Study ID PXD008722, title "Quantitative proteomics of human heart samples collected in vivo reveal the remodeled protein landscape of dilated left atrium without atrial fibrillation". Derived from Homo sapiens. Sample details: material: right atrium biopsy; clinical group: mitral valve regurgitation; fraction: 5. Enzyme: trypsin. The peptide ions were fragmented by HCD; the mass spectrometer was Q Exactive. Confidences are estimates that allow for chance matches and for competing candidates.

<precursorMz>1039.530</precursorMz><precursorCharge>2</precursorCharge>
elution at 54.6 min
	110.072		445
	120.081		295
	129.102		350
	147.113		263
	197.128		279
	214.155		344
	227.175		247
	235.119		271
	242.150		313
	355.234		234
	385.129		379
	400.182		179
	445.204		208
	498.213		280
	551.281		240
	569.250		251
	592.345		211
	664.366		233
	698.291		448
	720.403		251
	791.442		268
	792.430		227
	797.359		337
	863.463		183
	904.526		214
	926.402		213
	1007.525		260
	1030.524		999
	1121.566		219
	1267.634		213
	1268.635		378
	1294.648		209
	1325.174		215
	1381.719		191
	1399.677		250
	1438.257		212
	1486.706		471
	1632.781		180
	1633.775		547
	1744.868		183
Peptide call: LLVEHQAISFM(+15.99)LAEMAMK (0.50); else LLVEHQAISFMLAEM(+15.99)AMK (0.25); else LLVEHQAISFMLAEMAM(+15.99)K (0.10)
Marked peaks under the best match:
precursor-H2O 2+ 1030.524
y13 1486.706
imm. H 110.072
b11-NH3 1268.635
y1-H2O 129.102
imm. F 120.081
b7 791.442
y1 147.113
precursor-CH4SO 2+ 1007.525
b6 720.403
b2 227.175
b8 904.526
b5 592.345
y12-CH4SO 1294.648
b12-NH3 1381.719
Likely co-fragmented peptide: GSSNVFSMFEQAQIQEFK [z=2] - b5 445.204, y4 551.281, y5 664.366, y6 792.430, y7 863.463, y10 1267.634, y13 1632.781